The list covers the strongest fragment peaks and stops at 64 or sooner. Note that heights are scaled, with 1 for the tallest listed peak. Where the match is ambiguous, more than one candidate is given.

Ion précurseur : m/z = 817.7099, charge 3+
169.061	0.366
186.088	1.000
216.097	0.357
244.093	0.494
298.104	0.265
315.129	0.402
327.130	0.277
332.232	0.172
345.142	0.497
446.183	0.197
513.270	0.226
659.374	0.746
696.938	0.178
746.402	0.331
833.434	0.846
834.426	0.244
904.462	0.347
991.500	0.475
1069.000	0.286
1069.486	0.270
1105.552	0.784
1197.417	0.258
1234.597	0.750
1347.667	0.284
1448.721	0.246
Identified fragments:
186.088,b2
833.434,y8
1105.552,y11
1234.597,y12
659.374,y6
345.142,internal NET
244.093,internal NE
991.500,y10
315.129,b3
169.061,b2-NH3
216.097,internal TN
904.462,y9
746.402,y7
1069.000,y20++
1347.667,y13
327.130,internal NET-H2O
298.104,b3-NH3
1448.721,y14
332.232,y3
Putative IDs:
  ANETNETNETIENSASSPTEGKK [99%]
Elemental formula: C97H159N29O45
Bond coverage: 12 of 22
Neutral mass: 2450.108 Da
Order not shown by the fragments: A1-N2, T4-E9, P18-E20, G21-K23

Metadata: Sample conditions: organism: Plasmodium falciparum. Proteolysis was carried out with trypsin. Fragmentation type: HCD.